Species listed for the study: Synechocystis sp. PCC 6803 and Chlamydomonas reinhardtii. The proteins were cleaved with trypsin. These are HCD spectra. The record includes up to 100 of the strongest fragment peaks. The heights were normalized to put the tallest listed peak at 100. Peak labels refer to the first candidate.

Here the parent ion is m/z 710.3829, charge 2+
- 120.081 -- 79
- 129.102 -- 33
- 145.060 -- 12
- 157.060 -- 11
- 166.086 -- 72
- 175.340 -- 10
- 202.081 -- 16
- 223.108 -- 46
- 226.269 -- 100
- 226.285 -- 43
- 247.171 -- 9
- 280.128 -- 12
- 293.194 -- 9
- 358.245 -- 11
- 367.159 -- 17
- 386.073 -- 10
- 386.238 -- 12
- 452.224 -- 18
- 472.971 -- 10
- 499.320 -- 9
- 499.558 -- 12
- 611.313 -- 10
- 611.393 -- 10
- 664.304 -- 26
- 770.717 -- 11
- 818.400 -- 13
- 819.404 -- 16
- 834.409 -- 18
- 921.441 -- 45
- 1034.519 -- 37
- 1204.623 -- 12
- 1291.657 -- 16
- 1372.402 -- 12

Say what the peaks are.
y4: 452.224
y6 +PD: 664.304
y8 +GL: 834.409
y9 +S: 921.441
y10 +L: 1034.519
y12 +GI: 1204.623
y13 +S: 1291.657
b4: 386.238
b5 +L: 499.320
a4: 358.245

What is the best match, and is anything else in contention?
KSGILSGLPDGYGR, probability 99%

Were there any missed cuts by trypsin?
The count is 1, after K1.

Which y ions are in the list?
y4, y6, y8, y9, y10, y12 and y13.